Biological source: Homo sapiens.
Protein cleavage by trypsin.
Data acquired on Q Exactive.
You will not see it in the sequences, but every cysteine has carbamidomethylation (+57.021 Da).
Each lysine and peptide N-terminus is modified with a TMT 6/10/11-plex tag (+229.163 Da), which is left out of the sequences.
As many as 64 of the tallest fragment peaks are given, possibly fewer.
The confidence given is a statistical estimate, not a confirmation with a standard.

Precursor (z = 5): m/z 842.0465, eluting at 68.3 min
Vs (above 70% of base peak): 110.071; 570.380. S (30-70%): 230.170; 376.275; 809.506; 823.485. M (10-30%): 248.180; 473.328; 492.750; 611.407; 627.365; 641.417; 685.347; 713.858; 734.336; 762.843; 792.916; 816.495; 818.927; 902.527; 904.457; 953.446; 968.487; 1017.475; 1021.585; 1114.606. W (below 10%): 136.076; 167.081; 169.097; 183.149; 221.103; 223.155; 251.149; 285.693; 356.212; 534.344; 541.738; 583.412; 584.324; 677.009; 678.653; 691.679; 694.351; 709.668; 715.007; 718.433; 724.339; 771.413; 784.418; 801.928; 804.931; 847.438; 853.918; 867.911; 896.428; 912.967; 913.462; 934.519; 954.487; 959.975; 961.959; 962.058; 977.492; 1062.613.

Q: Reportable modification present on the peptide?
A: Yes - phosphorylation on S2.

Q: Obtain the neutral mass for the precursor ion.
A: M = (m/z − 1.00728) × 5 = 4205.196 Da.

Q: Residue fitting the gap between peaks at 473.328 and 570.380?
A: Difference 97.052, in line with proline (P) (residue mass 97.053).

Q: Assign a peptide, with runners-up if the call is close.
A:
#1 GS(ph)IDREDGSLQGPIGNQHIYQPVGKPDPAAPPK (firm, 99%)

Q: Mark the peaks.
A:
y(1) 376.275
y(2) 473.328
y(3) 570.380
y(3)²⁺ 285.693
y(4) 641.417
y(6) 809.506
y(8) 1021.585
y(10)²⁺ 718.433
y(12)²⁺ 816.495
y(14)²⁺ 962.058
b(7)²⁺ 541.738
b(11)²⁺ 734.336
b(12)²⁺ 762.843
b(14)²⁺ 867.911
b(15)²⁺ 896.428
b(16)²⁺ 953.446
b(17)²⁺ 1017.475
b(18)³⁺ 724.339
b(2)-H3PO4 356.212
b(4)-H3PO4 584.324
b(7)-H3PO4²⁺ 492.750
b(11)-H3PO4²⁺ 685.347
b(12)-H3PO4²⁺ 713.858
b(14)-H3PO4²⁺ 818.927
b(15)-H3PO4²⁺ 847.438
b(16)-H3PO4²⁺ 904.457
b(17)-H3PO4²⁺ 968.487
internal PA 169.097
internal HI-CO 223.155
internal HI 251.149
internal PVGK 611.407
internal GKPD 627.365
internal PVGKPD 823.485
imm(H) 110.071
imm(Y) 136.076
intact tag 230.170